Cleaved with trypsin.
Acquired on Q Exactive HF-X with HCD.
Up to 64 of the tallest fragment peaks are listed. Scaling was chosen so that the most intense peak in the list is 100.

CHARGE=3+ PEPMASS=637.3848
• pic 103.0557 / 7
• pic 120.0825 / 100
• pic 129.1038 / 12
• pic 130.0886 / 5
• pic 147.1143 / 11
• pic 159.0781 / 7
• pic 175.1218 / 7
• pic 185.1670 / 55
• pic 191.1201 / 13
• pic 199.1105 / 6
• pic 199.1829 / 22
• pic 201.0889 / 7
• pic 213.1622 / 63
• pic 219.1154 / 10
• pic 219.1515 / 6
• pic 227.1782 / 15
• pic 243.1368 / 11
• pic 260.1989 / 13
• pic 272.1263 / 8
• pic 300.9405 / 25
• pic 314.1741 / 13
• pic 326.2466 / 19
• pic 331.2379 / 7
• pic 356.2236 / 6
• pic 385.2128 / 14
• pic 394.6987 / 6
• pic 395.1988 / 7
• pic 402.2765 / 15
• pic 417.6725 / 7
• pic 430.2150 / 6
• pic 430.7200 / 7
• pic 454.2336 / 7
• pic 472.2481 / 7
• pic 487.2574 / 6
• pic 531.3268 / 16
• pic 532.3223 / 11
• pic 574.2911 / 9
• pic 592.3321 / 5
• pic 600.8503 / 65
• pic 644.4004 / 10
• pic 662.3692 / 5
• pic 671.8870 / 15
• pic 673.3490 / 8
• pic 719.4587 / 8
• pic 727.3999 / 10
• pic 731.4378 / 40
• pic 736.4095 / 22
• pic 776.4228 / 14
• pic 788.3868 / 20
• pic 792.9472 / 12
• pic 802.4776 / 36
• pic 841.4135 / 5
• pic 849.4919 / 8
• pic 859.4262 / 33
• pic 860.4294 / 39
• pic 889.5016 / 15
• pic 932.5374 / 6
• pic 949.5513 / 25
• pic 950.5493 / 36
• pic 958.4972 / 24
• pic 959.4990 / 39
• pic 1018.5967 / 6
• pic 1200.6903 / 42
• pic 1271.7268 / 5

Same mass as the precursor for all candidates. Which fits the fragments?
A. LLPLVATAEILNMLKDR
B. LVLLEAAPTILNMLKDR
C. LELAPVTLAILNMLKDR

Candidate B.

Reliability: 0.99
Assignments:
* 175.1218 = y1
* 185.1670 = a2
* 213.1622 = b2
* 272.1263 = internal EAA
* 314.1741 = internal LEA
* 326.2466 = b3
* 356.2236 = internal LLE
* 385.2128 = internal LEAA
* 531.3268 = y4
* 592.3321 = y10-NH3 2+
* 600.8503 = y10 2+
* 662.3692 = y5
* 671.8870 = y12 2+
* 727.3999 = y13-H2O 2+
* 736.4095 = y13 2+
* 776.4228 = y6
* 792.9472 = y14 2+
* 802.4776 = b15-NH3 2+
* 849.4919 = y15 2+
* 889.5016 = y7
* 1200.6903 = y10
* 1271.7268 = y11